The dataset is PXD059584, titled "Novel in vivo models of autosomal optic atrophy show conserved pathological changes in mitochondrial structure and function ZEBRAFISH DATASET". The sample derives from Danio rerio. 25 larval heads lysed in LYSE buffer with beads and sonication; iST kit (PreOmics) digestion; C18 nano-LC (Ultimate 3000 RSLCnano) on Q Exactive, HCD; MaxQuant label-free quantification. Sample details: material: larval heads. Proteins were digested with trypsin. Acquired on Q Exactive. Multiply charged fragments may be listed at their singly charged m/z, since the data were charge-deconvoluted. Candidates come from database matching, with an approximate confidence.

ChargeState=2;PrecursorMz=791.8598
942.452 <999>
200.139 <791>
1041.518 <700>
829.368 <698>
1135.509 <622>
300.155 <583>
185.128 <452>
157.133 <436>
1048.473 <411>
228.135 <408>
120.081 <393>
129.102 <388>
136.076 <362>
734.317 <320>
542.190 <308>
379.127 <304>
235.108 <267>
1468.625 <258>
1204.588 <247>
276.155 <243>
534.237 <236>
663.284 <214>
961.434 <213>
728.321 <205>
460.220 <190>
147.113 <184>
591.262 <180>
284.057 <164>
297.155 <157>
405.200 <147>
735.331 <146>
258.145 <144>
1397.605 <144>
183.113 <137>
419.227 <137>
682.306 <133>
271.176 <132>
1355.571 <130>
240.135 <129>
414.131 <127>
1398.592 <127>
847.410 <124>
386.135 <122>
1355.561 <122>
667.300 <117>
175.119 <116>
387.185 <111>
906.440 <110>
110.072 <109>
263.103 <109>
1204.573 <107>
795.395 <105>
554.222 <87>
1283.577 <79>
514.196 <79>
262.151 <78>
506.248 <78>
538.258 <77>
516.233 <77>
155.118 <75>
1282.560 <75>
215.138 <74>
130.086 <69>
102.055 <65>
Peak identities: 147.113 [y1 +K], 276.155 [y2 +E], 405.200 [y3 +E], 534.237 [y4 +E], 663.284 [y5 +E], 734.317 [y6 +A], 847.410 [y7 +L], 961.434 [y8 +N], 1048.473 [y9 +S], 1135.509 [y10 +S], 1282.560 [y11 +F], 1397.605 [y12 +D], 1468.625 [y13 +A], 185.128 [b2 +LA], 300.155 [b3 +D], 735.331 [b7], 129.102 [y1-H2O], 130.086 [y1-NH3], 258.145 [y2-H2O], 387.185 [y3-H2O], 516.233 [y4-H2O], 157.133 [a2], 102.055 [imm. E], 120.081 [imm. F]
Candidate sequences: {"LADFSSNLAEEEEK as its M+1 isotope": "50%"}